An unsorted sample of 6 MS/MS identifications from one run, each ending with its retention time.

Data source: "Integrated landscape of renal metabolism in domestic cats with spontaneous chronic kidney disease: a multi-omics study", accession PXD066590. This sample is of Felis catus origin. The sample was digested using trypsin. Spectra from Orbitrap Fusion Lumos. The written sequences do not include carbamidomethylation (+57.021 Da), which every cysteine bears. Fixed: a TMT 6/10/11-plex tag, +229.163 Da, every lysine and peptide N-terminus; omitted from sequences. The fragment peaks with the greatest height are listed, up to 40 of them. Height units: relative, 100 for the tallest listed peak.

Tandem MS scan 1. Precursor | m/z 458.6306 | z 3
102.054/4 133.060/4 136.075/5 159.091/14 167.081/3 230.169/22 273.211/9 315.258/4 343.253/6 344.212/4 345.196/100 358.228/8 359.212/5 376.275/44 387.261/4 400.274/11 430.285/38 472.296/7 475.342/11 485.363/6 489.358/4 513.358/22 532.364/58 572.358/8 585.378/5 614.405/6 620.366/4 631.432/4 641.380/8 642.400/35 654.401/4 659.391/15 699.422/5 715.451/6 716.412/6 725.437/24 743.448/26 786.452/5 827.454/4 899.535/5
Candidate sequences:
  LGLETVGVK (0.99)
Annotated peaks: imm E at 102.054; cleaved tag at 230.169; a1 at 315.258; b1 at 343.253; y5-NH3++ at 358.228; y1 at 376.275; b2 at 400.274; y2 at 475.342; a3 at 485.363; b3 at 513.358; y3 at 532.364; y4-NH3 at 614.405; y4 at 631.432; b4 at 642.400; y5-NH3 at 715.451; b5-H2O at 725.437; b5 at 743.448; b7 at 899.535
RT (min): 109.8

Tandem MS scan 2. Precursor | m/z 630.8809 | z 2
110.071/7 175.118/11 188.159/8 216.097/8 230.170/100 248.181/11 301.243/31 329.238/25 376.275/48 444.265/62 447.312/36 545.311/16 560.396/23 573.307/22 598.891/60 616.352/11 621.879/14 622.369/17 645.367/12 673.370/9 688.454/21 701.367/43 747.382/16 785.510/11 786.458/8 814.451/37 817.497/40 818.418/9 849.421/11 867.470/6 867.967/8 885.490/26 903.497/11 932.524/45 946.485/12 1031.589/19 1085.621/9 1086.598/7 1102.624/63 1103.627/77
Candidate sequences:
  VDEQLAK (0.99)
Annotated peaks: cleaved tag at 230.170; a1 at 301.243; b1 at 329.238; y1 at 376.275; b2 at 444.265; y2 at 447.312; a3 at 545.311; y3 at 560.396; b3 at 573.307; parent-H2O++ at 621.879; parent-NH3++ at 622.369; a4 at 673.370; y4 at 688.454; b4 at 701.367; a5 at 786.458; b5 at 814.451; y5 at 817.497; b6-H2O at 867.470; b6 at 885.490; y6 at 932.524
RT (min): 46.2

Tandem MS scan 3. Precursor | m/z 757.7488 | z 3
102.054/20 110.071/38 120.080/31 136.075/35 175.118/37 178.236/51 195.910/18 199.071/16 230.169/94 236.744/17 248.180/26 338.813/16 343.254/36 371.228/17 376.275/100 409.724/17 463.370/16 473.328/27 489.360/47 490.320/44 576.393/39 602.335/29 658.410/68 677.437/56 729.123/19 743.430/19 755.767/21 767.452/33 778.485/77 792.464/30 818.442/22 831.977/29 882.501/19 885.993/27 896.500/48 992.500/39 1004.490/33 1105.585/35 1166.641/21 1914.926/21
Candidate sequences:
  IFPACSSLSDSVTTSLK (0.99)
Annotated peaks: imm F at 120.080; cleaved tag at 230.169; b1 at 343.254; y1 at 376.275; y2 at 489.360; b2 at 490.320; y3 at 576.393; b4 at 658.410; y4 at 677.437; y5 at 778.485; b5 at 818.442; b7 at 992.500; b8 at 1105.585; y9 at 1166.641
RT (min): 141.8

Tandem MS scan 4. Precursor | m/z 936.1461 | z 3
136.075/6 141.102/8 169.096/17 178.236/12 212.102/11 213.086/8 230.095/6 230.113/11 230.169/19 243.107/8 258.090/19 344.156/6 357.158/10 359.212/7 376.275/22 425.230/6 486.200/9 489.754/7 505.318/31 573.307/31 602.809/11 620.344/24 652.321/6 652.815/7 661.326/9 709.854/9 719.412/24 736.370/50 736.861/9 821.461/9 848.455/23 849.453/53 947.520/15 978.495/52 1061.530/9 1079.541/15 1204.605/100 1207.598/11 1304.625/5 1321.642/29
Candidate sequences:
  EVDYLETQNPALPCVEVDEK (0.99)
Annotated peaks: imm Y at 136.075; int. PA-CO at 141.102; int. PA at 169.096; int. NP at 212.102; int. PC-CO at 230.095; int. TQ at 230.113; cleaved tag at 230.169; int. QN at 243.107; int. PC at 258.090; int. TQN at 344.156; int. PCV at 357.158; b1 at 359.212; y1 at 376.275; int. PCVE at 486.200; y2 at 505.318; b3 at 573.307; y8++ at 602.809; y3 at 620.344; y4 at 719.412; b4 at 736.370; a5 at 821.461; y5 at 848.455; b5 at 849.453; y6 at 947.520; b6 at 978.495; b7-H2O at 1061.530; b7 at 1079.541; y8 at 1204.605; b8 at 1207.598; b9-NH3 at 1304.625; b9 at 1321.642
RT (min): 139.0

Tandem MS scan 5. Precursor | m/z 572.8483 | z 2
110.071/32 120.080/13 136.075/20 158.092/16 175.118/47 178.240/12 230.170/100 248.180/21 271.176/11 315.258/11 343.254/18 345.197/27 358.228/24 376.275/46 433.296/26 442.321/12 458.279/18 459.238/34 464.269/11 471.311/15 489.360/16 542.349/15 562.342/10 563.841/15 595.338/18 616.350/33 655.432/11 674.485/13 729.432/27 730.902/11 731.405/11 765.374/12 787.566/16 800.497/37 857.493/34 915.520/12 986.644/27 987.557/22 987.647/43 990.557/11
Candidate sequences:
  DLSALQLR (0.99)
Annotated peaks: y1-NH3 at 158.092; y1 at 175.118; cleaved tag at 230.170; y2-NH3 at 271.176; b1 at 345.197; b2 at 458.279; parent-H2O++ at 563.841; b4 at 616.350; b5 at 729.432; y7 at 800.497; b6 at 857.493
RT (min): 97.9

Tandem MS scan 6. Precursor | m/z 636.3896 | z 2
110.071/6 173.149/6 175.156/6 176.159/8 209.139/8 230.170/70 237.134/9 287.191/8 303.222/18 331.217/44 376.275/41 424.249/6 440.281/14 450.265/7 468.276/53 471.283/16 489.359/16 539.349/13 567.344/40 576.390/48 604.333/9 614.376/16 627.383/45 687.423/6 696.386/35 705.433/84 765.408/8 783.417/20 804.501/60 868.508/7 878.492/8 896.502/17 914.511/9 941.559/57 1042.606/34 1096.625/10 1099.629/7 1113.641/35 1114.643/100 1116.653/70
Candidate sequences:
  THVESLK (0.99)
Annotated peaks: imm H at 110.071; int. HV-CO at 209.139; cleaved tag at 230.170; int. HV at 237.134; a1 at 303.222; b1 at 331.217; y1 at 376.275; a2 at 440.281; b2-H2O at 450.265; b2 at 468.276; y6++ at 471.283; y2 at 489.359; a3 at 539.349; b3 at 567.344; y3 at 576.390; parent-H2O++ at 627.383; y4-H2O at 687.423; b4 at 696.386; y4 at 705.433; b5-H2O at 765.408; b5 at 783.417; y5 at 804.501; a6 at 868.508; b6-H2O at 878.492; b6 at 896.502; y6 at 941.559
RT (min): 26.9